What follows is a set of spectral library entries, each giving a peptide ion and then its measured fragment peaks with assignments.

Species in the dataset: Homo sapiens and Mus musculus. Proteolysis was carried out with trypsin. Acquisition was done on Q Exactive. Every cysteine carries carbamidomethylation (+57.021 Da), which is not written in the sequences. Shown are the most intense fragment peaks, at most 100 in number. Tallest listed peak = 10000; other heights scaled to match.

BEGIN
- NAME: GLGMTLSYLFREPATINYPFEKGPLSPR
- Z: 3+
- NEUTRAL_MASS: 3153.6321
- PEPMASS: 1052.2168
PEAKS
228.13 (2004)(b3)  245.13 (470)(int PF)  272.17 (633)(y2)  283.18 (1149)(int KGP)  299.17 (418)
377.73 (668)(y7++)  384.22 (669)  442.21 (516)(b5-H2O)  544.28 (541)  555.30 (820)(b6-H2O)
564.31 (3780)(y10++)  569.34 (727)(y5)  573.30 (707)(b6)  626.37 (2682)(y6)  631.32 (699)
645.84 (1045)(y11++)  660.33 (574)(b7)  679.35 (826)  681.61 (526)  702.87 (771)(y12++)
703.01 (398)  735.38 (468)  742.38 (408)  754.45 (1338)(y7)  759.40 (756)(y13++)
761.39 (435)  762.90 (390)  769.42 (629)  799.11 (462)  799.47 (743)
805.40 (631)(b8-H2O)  810.43 (750)(b15-H2O++)  819.42 (729)(b15++)  824.42 (848)  829.41 (433)
848.43 (506)  862.49 (393)  864.91 (493)  879.46 (576)  883.51 (716)(y8)
894.47 (542)  901.48 (503)  927.49 (585)  933.49 (703)  935.49 (612)
936.47 (445)(b9)  946.46 (484)  949.50 (608)(y17-H2O++)  976.83 (488)  977.19 (418)
989.50 (513)  992.50 (530)  995.51 (958)(y26+++)  1005.54 (527)  1006.51 (521)
1014.52 (623)(b18++)  1030.55 (1045)(y9)  1031.58 (663)  1034.52 (512)  1036.54 (732)(y18++)
1040.52 (722)  1043.04 (575)  1046.20 (843)(precursor-H2O+++)  1046.55 (1831)(precursor-NH3+++)  1047.79 (705)
1048.05 (605)  1058.56 (547)  1065.53 (662)(b10-H2O)  1091.57 (512)  1098.59 (599)
1110.07 (1249)(y19++)  1122.60 (526)  1127.62 (10000)(y10)  1157.60 (629)  1166.63 (2269)(y20++)
1196.09 (602)  1239.65 (1117)(b11)  1248.15 (1133)(y21++)  1263.62 (583)  1283.16 (891)(y22-NH3++)
1290.68 (1735)(y11)  1291.68 (4788)(y22++)  1292.16 (3920)  1293.64 (557)(b23++)  1304.67 (784)
1339.69 (676)(y23-NH3++)  1348.22 (2800)(y23++)  1357.68 (790)  1368.70 (1558)(b12)  1375.74 (666)
1398.73 (3212)(b25++)  1404.70 (1729)(y12)  1405.73 (1153)  1492.77 (1210)(y26++)  1537.77 (690)
1750.92 (797)(b16)  1864.97 (752)(b17)  1865.94 (612)  2000.03 (688)(a18)  2028.02 (1641)(b18)
END
Confidence: 99%

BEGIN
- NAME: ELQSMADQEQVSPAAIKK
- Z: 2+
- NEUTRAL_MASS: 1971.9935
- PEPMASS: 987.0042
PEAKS
147.11 (1044)(y1)  197.13 (1185)  198.09 (807)(int QS-H2O)  199.07 (485)  215.14 (2546)(a2)
216.10 (1284)(int QS)  225.12 (2216)(b2-H2O)  240.13 (627)(int PAA)  242.15 (1367)(int LQ)  242.19 (889)(int IK)
243.13 (1064)(b2)  257.20 (646)(y2-H2O)  260.16 (522)  275.21 (3668)(y2)  290.12 (631)(int SMA)
325.22 (611)  327.17 (787)(int SPAA)  329.18 (610)(int LQS)  330.11 (909)  343.19 (436)(a3)
353.18 (3825)(b3-H2O)  353.22 (685)(int PAAI)  357.18 (664)(int EQV)  371.19 (2787)(b3)  386.17 (454)(int QEQ)
388.29 (1888)(y3)  401.15 (587)  405.14 (558)(int SMAD)  409.21 (716)  412.22 (618)(int QVSP)
418.18 (568)(int QSMA)  422.20 (3032)  440.21 (3645)(b4-H2O)  458.22 (1993)(b4)  459.33 (1926)(y4)
460.22 (440)(int LQSM)  478.23 (545)  481.31 (918)(int PAAIK)  485.24 (518)  495.26 (1105)
513.27 (1380)  515.19 (465)  516.18 (893)  533.20 (929)  553.24 (1319)
568.35 (663)  571.25 (2338)(b5-H2O)  589.27 (991)(b5)  627.42 (7920)(y6)  627.52 (562)
642.29 (1248)(b6-H2O)  660.30 (890)(b6)  667.39 (436)  671.30 (444)  692.87 (682)(y13++)
696.44 (626)(y7-H2O)  714.45 (8974)(y7)  758.39 (1001)(y14++)  772.29 (450)  775.33 (609)(b7)
790.31 (605)  801.91 (2262)(y15++)  813.52 (3404)(y8)  856.94 (1118)(y16-H2O++)  857.43 (2798)(y16-NH3++)
865.94 (2179)(y16++)  871.37 (519)  885.37 (466)(b8-H2O)  889.38 (795)  903.39 (794)(b8)
922.48 (460)(y17++)  924.55 (1181)(y9-NH3)  941.58 (3530)(y9)  969.48 (1499)  978.00 (3900)(precursor-H2O++)
1014.42 (1157)(b9-H2O)  1032.44 (1068)(b9)  1052.60 (548)(y10-H2O)  1070.62 (4562)(y10)  1128.52 (513)
1160.51 (532)  1181.65 (1681)(y11-NH3)  1182.67 (455)  1198.67 (3708)(y11)  1241.55 (736)(b11-H2O)
1256.65 (516)  1259.56 (830)(b11)  1296.68 (698)(y12-NH3)  1313.70 (7713)(y12)  1315.69 (437)
1328.59 (604)  1366.73 (469)(y13-H2O)  1367.72 (528)(y13-NH3)  1384.74 (10000)(y13)  1515.78 (4097)(y14)
1516.81 (1814)  1584.84 (461)  1585.81 (525)  1602.81 (5948)(y15)  1713.85 (722)(y16-NH3)
END
Confidence: 99%

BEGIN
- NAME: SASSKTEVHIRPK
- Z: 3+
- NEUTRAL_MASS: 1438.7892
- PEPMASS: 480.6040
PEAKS
99.78 (255)  102.06 (701)(immonium E)  110.07 (2324)(immonium H)  129.07 (276)  129.10 (7510)(y1-H2O)
129.11 (420)(immonium R)  131.08 (10000)(a2)  147.08 (347)(int SS-CO)  159.08 (4456)(b2)  166.06 (273)
175.07 (312)(int SS)  175.12 (286)  188.01 (272)  191.97 (338)  200.14 (242)
202.03 (643)  206.02 (332)  216.13 (876)(int SK)  220.04 (533)  228.10 (311)(b3-H2O)
231.10 (372)(int TE)  240.98 (404)  244.17 (769)(y2)  246.11 (504)(b3)  250.05 (664)
256.00 (278)  280.17 (2664)  314.72 (265)  315.49 (345)  325.71 (2140)(y5++)
337.68 (327)  341.11 (291)  354.90 (293)  368.19 (272)  368.83 (269)
375.24 (793)(y6++)  385.14 (411)  385.26 (364)  385.55 (271)  398.90 (276)(y10+++)
400.27 (1381)(y3)  421.91 (301)  422.24 (400)  427.91 (2625)(y11+++)  430.76 (341)(y7-H2O++)
436.58 (401)  437.91 (360)  445.58 (310)  451.59 (1070)(y12+++)  472.23 (1749)
474.60 (1187)(precursor-H2O+++)  490.29 (1985)(y8++)  513.35 (3005)(y4)  519.79 (436)  522.31 (320)
525.79 (275)  533.26 (497)  534.80 (367)  554.33 (1394)(y9++)  568.32 (352)
577.32 (604)  577.95 (282)  588.85 (321)  589.34 (398)(y10-NH3++)  589.84 (446)(y10-NH3++ 13C)
597.85 (1918)(y10++)  614.84 (355)  615.82 (383)  623.35 (344)  632.35 (967)(y11-H2O++)
641.37 (6187)(y11++)  650.41 (2356)(y5)  654.36 (538)  676.88 (673)(y12++)  691.32 (324)(b7)
749.47 (1069)(y6)  772.37 (358)  790.39 (516)(b8)  878.52 (1035)(y7)  979.56 (1780)(y8)
END
Confidence: 99%

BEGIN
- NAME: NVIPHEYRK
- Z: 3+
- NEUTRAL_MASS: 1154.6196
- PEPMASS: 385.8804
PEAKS
84.04 (582)(immonium E-H2O)  84.08 (5288)(immonium K-NH3)  85.10 (330)  86.10 (6460)(immonium L/I)  87.06 (1039)(a1)
88.04 (916)  101.07 (279)  101.11 (424)(immonium K)  102.06 (344)(immonium E)  110.07 (10000)(immonium H)
112.09 (409)(immonium R-NH3)  115.09 (441)  120.08 (2639)  127.05 (440)  127.09 (638)
129.10 (5640)(y1-H2O)  130.09 (1246)(y1-NH3)  136.08 (726)(immonium Y)  138.07 (428)  141.10 (704)
142.11 (354)  143.12 (275)  147.11 (1704)(y1)  152.07 (326)  155.04 (254)
157.13 (450)  158.09 (461)  159.08 (337)  166.06 (510)  166.10 (640)
169.10 (511)  169.13 (471)  172.07 (303)  173.13 (1185)  175.12 (3660)
185.16 (384)  186.12 (1697)(a2)  187.11 (281)  193.11 (327)  194.09 (346)
195.09 (908)  201.12 (329)  211.12 (723)  211.14 (331)  214.12 (475)(b2)
226.16 (391)  234.14 (975)  235.12 (1011)  239.11 (2063)  240.97 (288)
241.98 (443)  245.67 (296)  253.09 (313)  260.20 (266)  263.15 (396)
265.15 (1191)  293.15 (280)  301.13 (271)  305.16 (367)  322.18 (293)
323.14 (573)  325.93 (257)  331.20 (672)  334.16 (273)  349.23 (280)
351.17 (385)  366.69 (2793)(y5++)  367.24 (368)  374.53 (372)  376.71 (2225)
379.58 (307)  406.22 (310)(y6-H2O++)  406.71 (334)  411.18 (554)  413.22 (861)
415.22 (5635)(y6++)  425.18 (495)  428.25 (660)  433.69 (340)  447.77 (363)
457.20 (439)  465.25 (352)  466.27 (406)  471.76 (926)(y7++)  476.75 (504)
477.26 (970)  487.26 (331)  490.32 (485)  503.26 (444)  525.30 (768)
532.32 (4248)  589.34 (334)  595.32 (1512)(y4)  633.37 (1175)  643.36 (1593)
673.37 (346)  701.35 (303)  732.37 (595)(y5)  829.43 (403)(y6)  1071.03 (288)
END
Confidence: 99%